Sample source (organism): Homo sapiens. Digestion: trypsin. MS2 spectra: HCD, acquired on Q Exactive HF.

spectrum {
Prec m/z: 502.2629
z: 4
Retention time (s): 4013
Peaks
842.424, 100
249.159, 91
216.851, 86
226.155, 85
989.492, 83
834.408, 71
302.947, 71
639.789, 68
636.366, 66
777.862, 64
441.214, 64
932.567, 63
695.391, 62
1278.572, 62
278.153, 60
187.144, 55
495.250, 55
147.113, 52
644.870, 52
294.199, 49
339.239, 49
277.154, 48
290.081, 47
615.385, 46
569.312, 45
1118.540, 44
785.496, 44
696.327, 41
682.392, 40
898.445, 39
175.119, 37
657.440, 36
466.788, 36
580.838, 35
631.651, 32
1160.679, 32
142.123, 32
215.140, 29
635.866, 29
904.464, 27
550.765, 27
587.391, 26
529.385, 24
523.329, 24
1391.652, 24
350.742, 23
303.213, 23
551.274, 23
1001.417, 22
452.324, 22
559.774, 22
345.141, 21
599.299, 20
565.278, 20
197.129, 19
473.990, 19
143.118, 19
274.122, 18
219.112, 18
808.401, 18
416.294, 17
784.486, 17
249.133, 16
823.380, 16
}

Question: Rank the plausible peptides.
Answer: LPKLYLC[Carbamidomethyl]EFC[Carbamidomethyl]LKYMK 99%

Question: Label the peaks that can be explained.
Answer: {"y6": 842.424, "int LY-CO": 249.159, "int PK": 226.155, "y7": 989.492, "y12++": 834.408, "y9++": 639.789, "y11++": 777.862, "y3": 441.214, "y9": 1278.572, "y2": 278.153, "y7++": 495.250, "y1": 147.113, "b3": 339.239, "int LY": 277.154, "int C[Carbamidomethyl]E": 290.081, "b5": 615.385, "y4": 569.312, "y8": 1118.540, "y10++": 696.327, "y5": 682.392, "y13++": 898.445, "y14+++": 631.651, "y8-H2O++": 550.765, "a5": 587.391, "y10": 1391.652, "b4": 452.324, "y8++": 559.774, "y13+++": 599.299, "int C[Carbamidomethyl]LKY": 565.278, "y14++++": 473.990, "int LC[Carbamidomethyl]": 274.122}
Likely co-fragmented peptide: ITQDIFQQLLKR [z=3] - y1 175.119, b2 215.140, y2 303.213, y3 416.294, y4 529.385, y5 657.440, y6 785.496, y7 932.567, y9 1160.679